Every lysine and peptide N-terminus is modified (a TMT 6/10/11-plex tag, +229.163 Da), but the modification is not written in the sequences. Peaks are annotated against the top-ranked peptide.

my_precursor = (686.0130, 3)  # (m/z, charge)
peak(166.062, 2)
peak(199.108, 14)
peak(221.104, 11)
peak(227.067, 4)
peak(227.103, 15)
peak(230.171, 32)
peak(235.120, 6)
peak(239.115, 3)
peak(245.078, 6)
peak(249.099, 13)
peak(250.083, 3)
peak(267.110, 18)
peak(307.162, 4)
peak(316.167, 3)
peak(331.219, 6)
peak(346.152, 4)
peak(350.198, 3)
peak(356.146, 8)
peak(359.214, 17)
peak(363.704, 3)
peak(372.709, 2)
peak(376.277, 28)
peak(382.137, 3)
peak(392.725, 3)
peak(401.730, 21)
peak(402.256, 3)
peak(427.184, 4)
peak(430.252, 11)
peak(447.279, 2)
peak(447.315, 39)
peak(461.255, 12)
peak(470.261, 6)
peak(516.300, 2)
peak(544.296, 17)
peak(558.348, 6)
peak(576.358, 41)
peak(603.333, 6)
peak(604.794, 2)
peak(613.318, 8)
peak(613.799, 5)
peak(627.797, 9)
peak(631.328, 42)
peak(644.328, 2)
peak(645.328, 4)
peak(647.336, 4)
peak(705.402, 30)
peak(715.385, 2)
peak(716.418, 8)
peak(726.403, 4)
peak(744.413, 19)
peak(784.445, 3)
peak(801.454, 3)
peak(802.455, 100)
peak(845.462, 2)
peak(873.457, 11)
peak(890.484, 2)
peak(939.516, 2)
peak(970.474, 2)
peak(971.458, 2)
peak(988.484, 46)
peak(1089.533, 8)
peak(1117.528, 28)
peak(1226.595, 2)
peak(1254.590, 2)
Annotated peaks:
ion	m/z
int. PE-CO	199.108
int. ED-H2O	227.067
int. PE	227.103
intact tag	230.171
int. HP	235.120
int. EH-CO	239.115
int. ED	245.078
int. EH-H2O	249.099
int. EH	267.110
a1	331.219
int. PEE	356.146
b1	359.214
y1	376.277
int. DEH	382.137
y5-H2O^2	392.725
y5^2	401.730
a2	402.256
int. PEEA	427.184
b2	430.252
y2	447.315
y6-H2O^2	461.255
y6^2	470.261
a3	516.300
b3	544.296
y3-H2O	558.348
y3	576.358
a4	603.333
b4-H2O	613.318
b9^2	627.797
b4	631.328
y4	705.402
a5	716.418
b5-H2O	726.403
b5	744.413
y5-H2O	784.445
y5	802.455
a6	845.462
b6	873.457
y6	939.516
b7-H2O	970.474
b7-NH3	971.458
b7	988.484
a8	1089.533
b8	1117.528
a9	1226.595
b9	1254.590
Possible peptides:
* EANSIEDEHPEEAK [99%]
Mods: only the fixed ones; Elemental formula: C81[13C]8H140N20[15N]2O33; Theoretical neutral mass: 2055.0162 Da; Explained intensity: 92%; Cleavages seen: 13 of 13; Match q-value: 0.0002; Taxon: Drosophila melanogaster; Observed mass: 2055.017 Da

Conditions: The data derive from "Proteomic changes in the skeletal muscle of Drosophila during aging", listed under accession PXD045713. Organism of origin: Drosophila melanogaster. Sample conditions: run type: fraction series; strain: w1118; material: thorax (skeletal muscle), male; mixed conditions: age 1 week and 8 weeks; fraction: 12. The digestion used trypsin. Spectra from Orbitrap Fusion, fragmentation method HCD.